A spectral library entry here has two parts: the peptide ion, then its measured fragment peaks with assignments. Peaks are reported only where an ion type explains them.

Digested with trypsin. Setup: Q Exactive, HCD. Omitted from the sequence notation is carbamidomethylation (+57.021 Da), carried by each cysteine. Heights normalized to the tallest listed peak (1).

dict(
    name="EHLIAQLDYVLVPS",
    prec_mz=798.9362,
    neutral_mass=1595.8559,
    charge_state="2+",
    Mz=[1394.76, 1295.70, 1182.62, 1164.61, 1083.55, 1055.55, 920.49, 902.47, 805.46, 692.37, 674.36, 564.32, 546.30, 542.28, 493.28, 475.27, 460.75, 392.18, 380.19, 302.17, 267.11, 263.14, 229.12, 213.16, 203.10, 201.12, 197.13, 185.17, 185.13, 185.09, 169.13, 157.13, 136.08, 110.07, 102.06, 101.07],
    abundance=[0.06, 0.12, 0.23, 0.03, 0.24, 0.04, 0.18, 0.04, 0.08, 0.09, 0.02, 0.05, 0.02, 0.05, 0.05, 0.02, 0.05, 0.02, 0.08, 0.04, 0.04, 0.02, 0.03, 0.02, 1.00, 0.08, 0.03, 0.03, 0.02, 0.02, 0.02, 0.03, 0.30, 0.07, 0.03, 0.03],
    assignment=["b12", "b11", "b10", "b10-H2O", "b9", "a9", "b8", "b8-H2O", "b7", "b6", "b6-H2O", "b5", "b5-H2O", "b9²⁺", "b4", "b4-H2O", "b8²⁺", "internal LDY", "b3", "y3", "b2", "internal YV", "internal LD", "internal VL", "y2", "internal LD-CO", "internal VP", "internal VL-CO", "internal IA", "y2-H2O", "internal VP-CO", "internal IA-CO", "imm. Y", "imm. H", "a1", "imm. Q"]
)
Match confidence: very high, 99%

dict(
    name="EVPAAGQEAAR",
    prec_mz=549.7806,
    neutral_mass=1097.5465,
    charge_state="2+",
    Mz=[870.45, 773.39, 702.35, 631.32, 574.29, 446.24, 435.73, 317.19, 308.16, 297.16, 240.13, 229.12, 211.11, 201.12, 175.12, 102.06],
    abundance=[0.46, 0.41, 0.61, 0.35, 0.05, 0.06, 1.00, 0.04, 0.03, 0.03, 0.15, 0.10, 0.04, 0.46, 0.13, 0.06],
    assignment=["y9", "y8", "y7", "y6", "y5", "y4", "y9²⁺", "y3", "b3-H2O", "internal PAAG", "internal PAA", "b2", "b2-H2O", "a2", "y1", "a1"]
)
Match confidence: very high, 99%

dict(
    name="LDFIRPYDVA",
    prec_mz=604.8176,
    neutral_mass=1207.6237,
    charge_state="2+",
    Mz=[1095.55, 1020.52, 980.52, 833.45, 720.37, 645.37, 532.25, 417.26, 378.17, 376.15, 263.10, 261.16, 235.11, 233.17, 229.12, 215.10, 201.12, 189.12, 187.11, 136.08, 120.08],
    abundance=[0.08, 0.38, 0.14, 0.06, 0.06, 0.05, 0.04, 0.03, 0.07, 0.03, 0.10, 0.03, 0.11, 0.04, 0.11, 0.06, 0.11, 0.03, 0.04, 0.64, 1.00],
    assignment=["y9", "b8", "y8", "y7", "y6", "b5", "internal RPYD", "internal FIR", "internal YDV", "internal PYD", "internal DF", "internal FI", "internal DF-CO", "internal FI-CO", "b2", "internal DV", "a2", "y2", "internal DV-CO", "imm. Y", "imm. F"]
)
Match confidence: very high, 99%